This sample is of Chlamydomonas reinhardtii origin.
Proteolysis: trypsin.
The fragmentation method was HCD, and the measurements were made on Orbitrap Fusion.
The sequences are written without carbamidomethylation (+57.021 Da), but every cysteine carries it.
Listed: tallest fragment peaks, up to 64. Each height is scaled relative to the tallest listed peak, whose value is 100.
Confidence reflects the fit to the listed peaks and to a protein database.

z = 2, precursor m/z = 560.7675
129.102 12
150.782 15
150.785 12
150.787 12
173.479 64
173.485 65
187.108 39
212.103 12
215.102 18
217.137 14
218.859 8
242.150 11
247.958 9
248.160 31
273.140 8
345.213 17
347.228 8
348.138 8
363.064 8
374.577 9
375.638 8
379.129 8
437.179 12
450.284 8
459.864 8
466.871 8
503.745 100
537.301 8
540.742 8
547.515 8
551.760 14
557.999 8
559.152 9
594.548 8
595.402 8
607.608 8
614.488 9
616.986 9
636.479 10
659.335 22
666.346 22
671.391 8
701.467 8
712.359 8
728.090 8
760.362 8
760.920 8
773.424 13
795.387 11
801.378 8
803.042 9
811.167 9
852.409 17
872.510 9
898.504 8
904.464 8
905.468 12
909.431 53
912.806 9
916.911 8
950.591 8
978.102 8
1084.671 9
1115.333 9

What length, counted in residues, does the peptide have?
The peptide is 12 residues long.

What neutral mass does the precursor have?
1119.520 Da, where the mass equals 2 times (m/z − 1.00728).

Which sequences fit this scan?
GGPGGEGFDVTK
Estimated confidence: high, 99%

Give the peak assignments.
248.160 is y2, 347.228 is y3, 666.346 is y6, 795.387 is y7, 852.409 is y8, 909.431 is y9, 503.745 is y10++, 212.103 is b3, 129.102 is y1-H2O, 437.179 is b6-H2O, 551.760 is precursor-H2O++

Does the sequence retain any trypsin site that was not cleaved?
It has none.

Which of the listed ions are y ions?
y2, y3, y6, y7, y8, y9 and y10.